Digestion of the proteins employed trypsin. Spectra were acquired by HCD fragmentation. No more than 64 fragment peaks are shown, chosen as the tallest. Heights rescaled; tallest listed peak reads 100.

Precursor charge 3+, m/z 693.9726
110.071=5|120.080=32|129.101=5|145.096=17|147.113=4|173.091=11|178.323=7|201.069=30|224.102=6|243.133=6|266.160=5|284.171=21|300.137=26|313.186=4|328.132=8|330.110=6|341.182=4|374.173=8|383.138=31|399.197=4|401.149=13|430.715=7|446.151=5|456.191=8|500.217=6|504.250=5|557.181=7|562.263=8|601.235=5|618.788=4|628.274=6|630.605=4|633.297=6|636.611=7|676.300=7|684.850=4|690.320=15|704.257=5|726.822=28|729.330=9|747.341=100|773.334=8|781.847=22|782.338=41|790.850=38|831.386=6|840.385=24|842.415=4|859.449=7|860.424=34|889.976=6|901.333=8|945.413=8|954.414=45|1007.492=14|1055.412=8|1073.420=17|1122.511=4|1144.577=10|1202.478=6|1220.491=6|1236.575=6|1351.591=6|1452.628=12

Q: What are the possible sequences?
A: {"ATC[Nethylmaleimide]VQTDNDFLGGAYDHK": "confident"}

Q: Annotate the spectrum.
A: Imm-H at 110.071; Imm-F at 120.080; y1-H2O at 129.101; a2 at 145.096; y1 at 147.113; b2 at 173.091; y2-H2O at 266.160; y2 at 284.171; internal-C[Nethylmaleimide]V-CO at 300.137; internal-C[Nethylmaleimide]V at 328.132; internal-TC[Nethylmaleimide] at 330.110; y7(2+) at 374.173; b3-H2O at 383.138; y3 at 399.197; b3 at 401.149; y8(2+) at 430.715; internal-TDND at 446.151; internal-C[Nethylmaleimide]VQ at 456.191; b4 at 500.217; y9(2+) at 504.250; y4 at 562.263; y11(2+) at 618.788; b5 at 628.274; y5 at 633.297; y16(3+) at 636.611; y12(2+) at 676.300; y6 at 690.320; y13(2+) at 726.822; b6 at 729.330; y7 at 747.341; y14-H2O(2+) at 781.847; y14-NH3(2+) at 782.338; y14(2+) at 790.850; y15-H2O(2+) at 831.386; y15(2+) at 840.385; y8-H2O at 842.415; y8 at 860.424; y16-H2O(2+) at 945.413; y16(2+) at 954.414; y9 at 1007.492; b9-H2O at 1055.412; b9 at 1073.420; y10 at 1122.511; b10-H2O at 1202.478; b10 at 1220.491; y11 at 1236.575; y12 at 1351.591; y13 at 1452.628